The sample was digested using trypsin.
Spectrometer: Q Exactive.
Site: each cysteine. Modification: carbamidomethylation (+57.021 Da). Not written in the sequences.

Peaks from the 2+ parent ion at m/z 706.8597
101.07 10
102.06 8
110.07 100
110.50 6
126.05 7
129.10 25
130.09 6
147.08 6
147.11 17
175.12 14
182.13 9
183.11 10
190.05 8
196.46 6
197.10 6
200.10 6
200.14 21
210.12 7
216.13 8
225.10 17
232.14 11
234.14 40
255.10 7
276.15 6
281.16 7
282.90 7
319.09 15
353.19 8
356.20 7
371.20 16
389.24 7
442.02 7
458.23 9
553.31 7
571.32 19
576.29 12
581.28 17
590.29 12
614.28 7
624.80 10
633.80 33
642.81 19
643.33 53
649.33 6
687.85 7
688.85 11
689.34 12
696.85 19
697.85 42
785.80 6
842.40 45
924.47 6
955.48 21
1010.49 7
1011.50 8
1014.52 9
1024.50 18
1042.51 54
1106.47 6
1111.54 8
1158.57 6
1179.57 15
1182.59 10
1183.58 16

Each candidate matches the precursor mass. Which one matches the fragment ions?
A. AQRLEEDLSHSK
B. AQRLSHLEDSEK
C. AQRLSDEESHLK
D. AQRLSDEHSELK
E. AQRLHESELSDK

A (AQRLEEDLSHSK). How many b and y ions match? 13 for A, 5 for B, 4 for C, 5 for D and 5 for E.

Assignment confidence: firm
Assignments: 147.11 (y1), 234.14 (y2), 371.20 (y3), 458.23 (y4), 571.32 (y5), 200.10 (b2), 356.20 (b3), 842.40 (b7), 955.48 (b8), 1042.51 (b9), 1179.57 (b10), 590.29 (b10++), 633.80 (b11++), 129.10 (y1-H2O), 130.09 (y1-NH3), 216.13 (y2-H2O), 353.19 (y3-H2O), 553.31 (y5-H2O), 1024.50 (b9-H2O), 581.28 (b10-H2O++), 624.80 (b11-H2O++), 1014.52 (a9), 697.85 (precursor-H2O++), 197.10 (int SH-CO), 225.10 (int SH), 101.07 (immonium Q), 102.06 (immonium E), 110.07 (immonium H)